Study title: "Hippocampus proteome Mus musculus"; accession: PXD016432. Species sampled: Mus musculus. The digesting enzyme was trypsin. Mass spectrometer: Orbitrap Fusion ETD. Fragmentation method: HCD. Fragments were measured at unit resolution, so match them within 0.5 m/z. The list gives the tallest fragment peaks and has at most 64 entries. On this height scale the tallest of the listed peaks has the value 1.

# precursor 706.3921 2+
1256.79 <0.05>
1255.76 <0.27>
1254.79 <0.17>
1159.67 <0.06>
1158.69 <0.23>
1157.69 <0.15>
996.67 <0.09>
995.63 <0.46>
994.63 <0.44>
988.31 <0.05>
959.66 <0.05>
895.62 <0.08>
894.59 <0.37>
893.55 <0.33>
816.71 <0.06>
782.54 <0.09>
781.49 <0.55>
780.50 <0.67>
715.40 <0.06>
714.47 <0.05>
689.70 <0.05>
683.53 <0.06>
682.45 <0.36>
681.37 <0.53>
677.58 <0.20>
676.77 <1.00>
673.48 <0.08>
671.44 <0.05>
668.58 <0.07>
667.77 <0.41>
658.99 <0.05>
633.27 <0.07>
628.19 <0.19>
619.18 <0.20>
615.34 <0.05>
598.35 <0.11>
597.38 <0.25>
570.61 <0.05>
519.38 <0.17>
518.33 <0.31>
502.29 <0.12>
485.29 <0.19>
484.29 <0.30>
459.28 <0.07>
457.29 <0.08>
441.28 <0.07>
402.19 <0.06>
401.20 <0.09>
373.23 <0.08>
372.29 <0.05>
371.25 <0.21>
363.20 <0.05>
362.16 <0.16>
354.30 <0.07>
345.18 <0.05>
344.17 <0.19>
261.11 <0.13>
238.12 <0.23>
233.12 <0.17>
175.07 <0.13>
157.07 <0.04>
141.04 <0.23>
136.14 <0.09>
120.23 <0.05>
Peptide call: RSSGPPTTIPRSR
ID confidence: 90%
Modifications: none | Monoisotopic mass: 1410.7692 Da | Share of listed intensity explained: 14% | Backbone bonds with an ion: 3 of 12 | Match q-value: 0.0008 | Protein: 2-oxoglutarate dehydrogenase-like, mitochondrial (Ogdhl, E9Q7L0) | Residues: 32-44 | Protein's organism: Mus musculus | Observed mass: 1410.770 Da | Order not shown by the fragments: S2-P10, R11-S12
Annotated peaks: [(175.07, "y1"), (1255.76, "y12"), (994.63, "b10"), (157.07, "y1-H2O"), (401.20, "y3-NH3"), (371.25, "b4-NH3"), (457.29, "a5"), (628.19, "y5 or y12++"), (372.29, "b4-NH3 iso1"), (1256.79, "y12 iso1")]